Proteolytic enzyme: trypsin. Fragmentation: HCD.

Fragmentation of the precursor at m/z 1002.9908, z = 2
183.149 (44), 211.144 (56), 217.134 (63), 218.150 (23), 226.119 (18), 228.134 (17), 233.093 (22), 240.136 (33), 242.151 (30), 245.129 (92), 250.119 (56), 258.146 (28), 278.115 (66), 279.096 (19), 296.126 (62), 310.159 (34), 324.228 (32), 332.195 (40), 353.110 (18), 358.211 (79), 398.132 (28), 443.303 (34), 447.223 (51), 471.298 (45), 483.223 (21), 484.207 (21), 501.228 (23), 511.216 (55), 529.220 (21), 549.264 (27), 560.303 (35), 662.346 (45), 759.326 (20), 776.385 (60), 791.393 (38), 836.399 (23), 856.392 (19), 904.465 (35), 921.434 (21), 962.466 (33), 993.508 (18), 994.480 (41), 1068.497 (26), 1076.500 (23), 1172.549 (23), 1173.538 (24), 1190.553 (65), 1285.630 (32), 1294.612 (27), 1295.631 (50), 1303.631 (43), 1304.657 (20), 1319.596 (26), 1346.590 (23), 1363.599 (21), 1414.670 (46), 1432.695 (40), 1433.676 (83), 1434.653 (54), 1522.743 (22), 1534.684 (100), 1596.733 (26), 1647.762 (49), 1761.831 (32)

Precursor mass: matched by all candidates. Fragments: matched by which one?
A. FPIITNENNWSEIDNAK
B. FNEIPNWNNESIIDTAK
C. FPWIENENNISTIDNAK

Candidate A: FPIITNENNWSEIDNAK.

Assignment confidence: confident
Identified fragments:
y13: 1534.684
b2: 245.129
b3: 358.211
y10: 1190.553
a2: 217.134
y7: 776.385
y4: 447.223
y14: 1647.762
b4: 471.298
parent-NH3²⁺: 994.480
y3: 332.195
y5: 560.303
a4: 443.303
y8: 962.466
int PII: 324.228
y11: 1319.596
y10-NH3: 1173.538
y9: 1076.500
y2: 218.150
y10-H2O: 1172.549
y13-NH3²⁺: 759.326